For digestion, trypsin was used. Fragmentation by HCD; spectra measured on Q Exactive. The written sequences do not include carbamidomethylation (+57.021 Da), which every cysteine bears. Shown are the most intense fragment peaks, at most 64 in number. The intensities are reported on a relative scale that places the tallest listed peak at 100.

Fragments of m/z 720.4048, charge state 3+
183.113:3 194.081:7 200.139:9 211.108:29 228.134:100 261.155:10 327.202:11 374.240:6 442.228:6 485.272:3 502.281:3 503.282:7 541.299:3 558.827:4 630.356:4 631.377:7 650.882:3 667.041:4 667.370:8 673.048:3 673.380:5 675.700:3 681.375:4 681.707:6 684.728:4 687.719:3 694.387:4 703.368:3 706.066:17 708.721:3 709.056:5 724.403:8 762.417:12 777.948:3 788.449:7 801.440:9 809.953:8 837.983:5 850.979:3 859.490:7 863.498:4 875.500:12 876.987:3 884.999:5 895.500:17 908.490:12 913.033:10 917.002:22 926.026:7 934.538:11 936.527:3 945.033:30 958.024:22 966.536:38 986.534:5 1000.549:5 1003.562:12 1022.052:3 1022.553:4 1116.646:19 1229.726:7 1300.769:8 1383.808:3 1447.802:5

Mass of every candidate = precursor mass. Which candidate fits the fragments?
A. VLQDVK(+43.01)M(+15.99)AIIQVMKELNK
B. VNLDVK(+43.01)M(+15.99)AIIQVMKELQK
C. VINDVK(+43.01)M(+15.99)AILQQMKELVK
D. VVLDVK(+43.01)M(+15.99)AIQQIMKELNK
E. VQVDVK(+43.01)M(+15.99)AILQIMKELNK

Answer: E

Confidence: very likely, 90%
Assignments: 228.134 = b(2) | 966.536 = y(16)^2+ | 211.108 = b(2)-17 | 917.002 = y(15)^2+ | 958.024 = y(16)-17^2+ | 1116.646 = y(9) | 1003.562 = y(8) | 875.500 = y(7) | 762.417 = y(6) | 908.490 = y(15)-17^2+ | 934.538 = y(16)-64^2+ | 327.202 = b(3) | 261.155 = y(2) | 801.440 = y(13)-17^2+ | 200.139 = a(2) | 809.953 = y(13)^2+ | 1300.769 = y(11) | 724.403 = y(12)^2+ | 859.490 = y(14)^2+ | 631.377 = y(5) | 1229.726 = y(10) | 503.282 = y(4) | 442.228 = b(4) | 374.240 = y(3) | 884.999 = y(15)-64^2+ | 986.534 = y(8)-17 | 1447.802 = y(12) | 1022.553 = y(17)-17^2+ isotope | 558.827 = y(9)^2+ | 694.387 = b(6)-18 | 850.979 = y(14)-17^2+ | 650.882 = y(11)^2+ | 541.299 = b(5) | 1022.052 = y(17)-17^2+ | 502.281 = y(8)^2+ | 485.272 = y(4)-18 | 1383.808 = y(12)-64